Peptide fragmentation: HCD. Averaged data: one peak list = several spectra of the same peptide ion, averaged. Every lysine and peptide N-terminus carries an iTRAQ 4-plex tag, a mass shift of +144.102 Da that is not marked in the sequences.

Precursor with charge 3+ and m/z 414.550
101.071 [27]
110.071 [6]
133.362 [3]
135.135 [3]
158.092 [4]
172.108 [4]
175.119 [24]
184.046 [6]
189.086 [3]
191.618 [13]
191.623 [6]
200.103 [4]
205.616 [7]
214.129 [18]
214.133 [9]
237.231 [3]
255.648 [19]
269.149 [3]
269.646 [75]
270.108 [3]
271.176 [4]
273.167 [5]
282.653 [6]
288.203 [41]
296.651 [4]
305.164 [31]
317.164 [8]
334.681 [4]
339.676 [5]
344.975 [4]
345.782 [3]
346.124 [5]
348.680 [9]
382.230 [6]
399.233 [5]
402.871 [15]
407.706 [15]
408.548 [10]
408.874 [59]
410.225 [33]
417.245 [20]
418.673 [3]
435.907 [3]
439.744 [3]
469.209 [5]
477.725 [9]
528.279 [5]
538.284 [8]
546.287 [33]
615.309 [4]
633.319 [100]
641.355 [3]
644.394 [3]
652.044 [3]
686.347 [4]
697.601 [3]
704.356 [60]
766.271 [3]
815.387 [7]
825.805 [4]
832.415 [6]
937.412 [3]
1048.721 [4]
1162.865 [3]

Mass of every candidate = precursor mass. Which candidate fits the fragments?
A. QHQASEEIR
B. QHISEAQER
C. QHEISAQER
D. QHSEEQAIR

Option: A; peptide: QHQASEEIR. Matches among the b and y ions: 16 for A, 5 for B, 5 for C and 7 for D.

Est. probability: 99%
Matched peaks: {"175.12": "y1", "288.20": "y2", "417.25": "y3", "546.29": "y4", "633.32": "y5", "317.16": "y5²⁺", "704.36": "y6", "832.42": "y7", "273.17": "b1", "410.23": "b2", "205.62": "b2²⁺", "538.28": "b3", "269.65": "b3²⁺", "305.16": "b4²⁺", "348.68": "b5²⁺", "477.73": "b7²⁺", "158.09": "y1-NH3", "271.18": "y2-NH3", "399.23": "y3-H2O", "528.28": "y4-H2O", "615.31": "y5-H2O", "686.35": "y6-H2O", "815.39": "y7-NH3", "407.71": "y7-H2O²⁺", "296.65": "b4-NH3²⁺", "339.68": "b5-H2O²⁺", "937.41": "b7-NH3", "469.21": "b7-NH3²⁺", "382.23": "a2", "408.55": "prec-H2O³⁺", "408.87": "prec-NH3³⁺", "172.11": "int. QA-CO", "200.10": "int. QA", "346.12": "int. SEE", "101.07": "Imm-Q", "110.07": "Imm-H"}